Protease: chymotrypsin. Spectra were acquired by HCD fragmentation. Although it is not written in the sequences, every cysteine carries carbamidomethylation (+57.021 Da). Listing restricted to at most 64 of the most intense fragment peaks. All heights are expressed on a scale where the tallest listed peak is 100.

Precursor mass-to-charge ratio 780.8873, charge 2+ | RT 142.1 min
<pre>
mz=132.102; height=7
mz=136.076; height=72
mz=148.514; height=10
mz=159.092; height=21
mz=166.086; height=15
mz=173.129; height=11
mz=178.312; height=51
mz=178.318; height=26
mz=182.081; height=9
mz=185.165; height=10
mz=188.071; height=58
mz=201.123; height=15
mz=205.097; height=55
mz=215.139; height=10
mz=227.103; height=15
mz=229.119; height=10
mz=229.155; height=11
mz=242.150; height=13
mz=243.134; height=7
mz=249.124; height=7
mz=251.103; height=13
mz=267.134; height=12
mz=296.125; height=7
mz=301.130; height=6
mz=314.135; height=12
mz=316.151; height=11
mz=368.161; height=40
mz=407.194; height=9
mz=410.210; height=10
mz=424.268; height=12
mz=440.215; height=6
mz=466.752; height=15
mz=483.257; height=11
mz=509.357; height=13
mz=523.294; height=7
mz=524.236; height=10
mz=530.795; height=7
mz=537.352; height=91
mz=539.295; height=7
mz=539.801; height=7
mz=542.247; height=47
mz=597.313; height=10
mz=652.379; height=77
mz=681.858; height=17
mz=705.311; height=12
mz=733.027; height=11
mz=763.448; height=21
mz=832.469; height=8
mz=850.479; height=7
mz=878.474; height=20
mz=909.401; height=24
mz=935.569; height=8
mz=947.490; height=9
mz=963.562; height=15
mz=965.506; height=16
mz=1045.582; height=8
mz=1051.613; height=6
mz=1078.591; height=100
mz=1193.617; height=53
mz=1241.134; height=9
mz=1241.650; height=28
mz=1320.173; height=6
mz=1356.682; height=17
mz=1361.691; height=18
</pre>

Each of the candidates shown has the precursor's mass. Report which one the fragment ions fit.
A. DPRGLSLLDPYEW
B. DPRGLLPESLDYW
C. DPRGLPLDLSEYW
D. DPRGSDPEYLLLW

Answer: B, DPRGLLPESLDYW.

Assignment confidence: 99%
Annotated peaks: {"136.076": "immonium Y", "159.092": "immonium W", "173.129": "int(SL-CO)", "201.123": "int(SL)", "205.097": "y1", "227.103": "int(PE)", "229.119": "int(LD)", "296.125": "int(PES-H2O)", "314.135": "int(PES)", "316.151": "int(SLD)", "368.161": "y2", "424.268": "int(PRGL)", "483.257": "b9++", "530.795": "b10-H2O++", "537.352": "int(PRGLL)", "539.295": "b5", "539.801": "b10++", "542.247": "int(PESLD)", "597.313": "b11++", "652.379": "b6", "705.311": "int(PESLDY)", "850.479": "a8", "878.474": "b8", "909.401": "y7", "947.490": "b9-H2O", "965.506": "b9", "1078.591": "b10", "1193.617": "b11", "1356.682": "b12"}